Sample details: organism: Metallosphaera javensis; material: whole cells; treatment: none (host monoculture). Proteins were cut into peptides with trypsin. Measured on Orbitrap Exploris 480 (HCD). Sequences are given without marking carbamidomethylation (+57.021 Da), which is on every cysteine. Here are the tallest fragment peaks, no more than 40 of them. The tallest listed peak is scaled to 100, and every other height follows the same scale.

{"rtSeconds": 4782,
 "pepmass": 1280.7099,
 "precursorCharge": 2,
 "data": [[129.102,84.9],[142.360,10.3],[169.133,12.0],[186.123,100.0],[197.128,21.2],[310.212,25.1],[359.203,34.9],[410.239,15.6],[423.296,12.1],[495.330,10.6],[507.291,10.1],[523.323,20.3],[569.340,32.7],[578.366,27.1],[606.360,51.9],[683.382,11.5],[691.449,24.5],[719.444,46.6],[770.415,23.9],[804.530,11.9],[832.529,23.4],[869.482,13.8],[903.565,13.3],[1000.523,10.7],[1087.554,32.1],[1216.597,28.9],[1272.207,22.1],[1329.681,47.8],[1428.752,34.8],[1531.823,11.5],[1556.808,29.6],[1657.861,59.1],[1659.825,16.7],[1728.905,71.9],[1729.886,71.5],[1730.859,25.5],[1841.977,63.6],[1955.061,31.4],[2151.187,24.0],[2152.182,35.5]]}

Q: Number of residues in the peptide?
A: Length: 24 residues.

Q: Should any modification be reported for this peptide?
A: Yes: cyclisation to pyroglutamate on the N-terminus.

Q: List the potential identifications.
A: [-17.0265]-QLGKPVILATQVLESMVSNPLPSR
Conf.: almost certain

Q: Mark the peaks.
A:
| m/z | ion |
|---|---|
| 186.123 | GK internal |
| 197.128 | a2 |
| 310.212 | PVI internal |
| 359.203 | y3 |
| 410.239 | b4 |
| 423.296 | PVIL internal |
| 507.291 | b5 |
| 569.340 | y5 |
| 578.366 | a6 |
| 606.360 | b6 |
| 683.382 | y6 |
| 691.449 | a7 |
| 719.444 | b7 |
| 770.415 | y7 |
| 804.530 | a8 |
| 832.529 | b8 |
| 869.482 | y8 |
| 903.565 | b9 |
| 1000.523 | y9 |
| 1087.554 | y10 |
| 1216.597 | y11 |
| 1272.207 | precursor-NH3²⁺ |
| 1329.681 | y12 |
| 1428.752 | y13 |
| 1556.808 | y14 |
| 1657.861 | y15 |
| 1728.905 | y16 |
| 1841.977 | y17 |
| 1955.061 | y18 |
| 2151.187 | y20 |
| 2152.182 | y20 isotope |

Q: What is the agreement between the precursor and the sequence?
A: That is an error of -1.6 ppm, since the calculated m/z is 1280.7120.